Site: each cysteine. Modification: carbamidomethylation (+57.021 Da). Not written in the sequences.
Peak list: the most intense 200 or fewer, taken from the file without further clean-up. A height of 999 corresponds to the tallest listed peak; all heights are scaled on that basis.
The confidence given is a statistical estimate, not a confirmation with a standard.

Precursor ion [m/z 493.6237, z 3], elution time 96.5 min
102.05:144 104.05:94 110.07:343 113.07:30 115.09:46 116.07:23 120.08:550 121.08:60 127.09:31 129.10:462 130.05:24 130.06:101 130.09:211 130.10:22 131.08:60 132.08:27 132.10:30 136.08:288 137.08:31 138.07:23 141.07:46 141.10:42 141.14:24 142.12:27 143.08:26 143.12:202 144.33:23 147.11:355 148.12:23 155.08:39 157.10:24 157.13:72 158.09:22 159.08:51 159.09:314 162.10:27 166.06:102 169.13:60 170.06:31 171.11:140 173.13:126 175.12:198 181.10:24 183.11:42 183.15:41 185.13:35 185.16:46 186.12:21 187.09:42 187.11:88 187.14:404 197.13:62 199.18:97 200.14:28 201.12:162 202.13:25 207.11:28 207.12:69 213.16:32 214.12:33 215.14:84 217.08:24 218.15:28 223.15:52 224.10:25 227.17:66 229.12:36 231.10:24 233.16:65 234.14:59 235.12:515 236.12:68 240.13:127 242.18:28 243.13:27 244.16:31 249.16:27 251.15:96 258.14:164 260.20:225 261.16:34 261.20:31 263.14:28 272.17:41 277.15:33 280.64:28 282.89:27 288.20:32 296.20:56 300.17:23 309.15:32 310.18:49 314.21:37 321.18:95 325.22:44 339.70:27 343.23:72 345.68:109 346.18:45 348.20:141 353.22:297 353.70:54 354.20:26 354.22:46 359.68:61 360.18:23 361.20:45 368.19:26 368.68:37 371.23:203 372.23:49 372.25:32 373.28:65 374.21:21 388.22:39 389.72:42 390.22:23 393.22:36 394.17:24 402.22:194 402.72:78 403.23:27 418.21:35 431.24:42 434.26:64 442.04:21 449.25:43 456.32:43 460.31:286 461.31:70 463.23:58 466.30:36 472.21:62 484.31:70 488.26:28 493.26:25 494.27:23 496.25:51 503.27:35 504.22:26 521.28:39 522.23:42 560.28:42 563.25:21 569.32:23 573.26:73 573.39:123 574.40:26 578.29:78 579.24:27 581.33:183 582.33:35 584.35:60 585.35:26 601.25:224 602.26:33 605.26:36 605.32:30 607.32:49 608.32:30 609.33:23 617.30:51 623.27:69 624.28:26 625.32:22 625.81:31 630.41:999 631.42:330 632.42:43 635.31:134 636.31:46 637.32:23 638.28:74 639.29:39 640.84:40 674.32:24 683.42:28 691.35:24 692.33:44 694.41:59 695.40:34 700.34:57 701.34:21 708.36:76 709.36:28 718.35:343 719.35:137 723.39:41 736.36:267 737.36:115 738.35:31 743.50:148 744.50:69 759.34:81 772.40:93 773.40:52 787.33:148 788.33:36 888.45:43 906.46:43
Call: PHITEGTIGISLIK (confident)
Modifications: none; Formula: C67H115N17O20; Precursor error: -0.8 ppm; Intensity explained: 47%; From protein: Glycerol-3-phosphate dehydrogenase [NAD(+)] (LOC115577296, A0A671WUQ5); Protein positions: 180-193; Organism: Sparus aurata; Observed mass: 1477.849 Da; Order not fixed by the main ion series: P1-H2
What each peak is: imm. E at 102.05 | imm. H at 110.07 | y1-H2O at 129.10 | y1-NH3 at 130.09 | y1 at 147.11 | y1 isotope at 148.12 | y3^2 at 187.14 | a2 at 207.12 | b2 at 235.12 | b2 isotope at 236.12 | int(GIS-H2O) at 240.13 | y2-H2O at 242.18 | int(GIS) at 258.14 | y2 at 260.20 | y2 isotope at 261.20 | b5-H2O^2 at 280.64 | int(ISL-H2O) at 296.20 | b6-H2O^2 at 309.15 | int(ISL) at 314.21 | b3 at 348.20 | b7-H2O^2 at 359.68 | b7-H2O^2 isotope at 360.18 | b7^2 at 368.68 | int(IGIS) at 371.23 | int(IGIS) isotope at 372.23 | y7^2 at 372.25 | y3 at 373.28 | b4-H2O at 431.24 | b4 at 449.25 | y4 at 460.31 | y4 isotope at 461.31 | b5-H2O at 560.28 | y5 at 573.39 | y5 isotope at 574.40 | b5 at 578.29 | a6 at 607.32 | a6 isotope at 608.32 | b6-H2O at 617.30 | y6 at 630.41 | y6 isotope at 631.42 | y6 2nd isotope at 632.42 | b6 at 635.31 | b6 isotope at 636.31 | b6 2nd isotope at 637.32 | a7 at 708.36 | a7 isotope at 709.36 | b7-H2O at 718.35 | b7-H2O isotope at 719.35 | b7 at 736.36 | b7 isotope at 737.36 | y7 at 743.50 | y7 isotope at 744.50 | b9-H2O at 888.45 | b9 at 906.46

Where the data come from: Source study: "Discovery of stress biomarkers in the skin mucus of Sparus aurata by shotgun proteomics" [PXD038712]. The specimen is from Sparus aurata. Enzyme used for proteolysis: trypsin. Note that the instrument was Q Exactive.